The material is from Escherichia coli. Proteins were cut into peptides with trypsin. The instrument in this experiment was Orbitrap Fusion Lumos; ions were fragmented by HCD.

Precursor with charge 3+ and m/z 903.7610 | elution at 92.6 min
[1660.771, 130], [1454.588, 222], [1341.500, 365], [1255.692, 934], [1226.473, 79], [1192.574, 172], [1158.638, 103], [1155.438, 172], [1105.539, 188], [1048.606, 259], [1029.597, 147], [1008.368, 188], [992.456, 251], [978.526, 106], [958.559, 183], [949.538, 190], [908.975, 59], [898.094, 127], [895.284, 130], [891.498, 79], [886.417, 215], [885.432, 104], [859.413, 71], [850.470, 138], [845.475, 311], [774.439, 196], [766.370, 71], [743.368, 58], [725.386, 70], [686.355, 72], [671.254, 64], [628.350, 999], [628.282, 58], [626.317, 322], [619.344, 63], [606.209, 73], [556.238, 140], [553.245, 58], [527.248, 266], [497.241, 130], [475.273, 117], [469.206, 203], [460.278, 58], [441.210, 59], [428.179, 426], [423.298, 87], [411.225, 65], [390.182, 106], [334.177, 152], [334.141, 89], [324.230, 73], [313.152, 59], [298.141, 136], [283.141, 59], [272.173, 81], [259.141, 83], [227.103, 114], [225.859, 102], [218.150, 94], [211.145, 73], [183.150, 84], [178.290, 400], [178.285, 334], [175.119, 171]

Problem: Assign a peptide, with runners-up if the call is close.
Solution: SEEEMC(+57.02)ELFADIPEALANTVEIAK
Confidence: 0.99

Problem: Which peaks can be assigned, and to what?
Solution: y12^2 (628.35), y12 (1255.69), b11 (1341.50), y8 (845.48), b12 (1454.59), y7 (774.44), b8 (1008.37), y9 (958.56), b9 (1155.44), y10 (1029.60), PEA internal (298.14), b7 (895.28), p-17^3 (898.09), PE internal (227.10), y11 (1158.64), y2 (218.15), FAD internal (334.14), IP-28 internal (183.15), b10 (1226.47), b5 (606.21), IP internal (211.15), IPEA internal (411.23), y12-18^2 (619.34), y4 (460.28)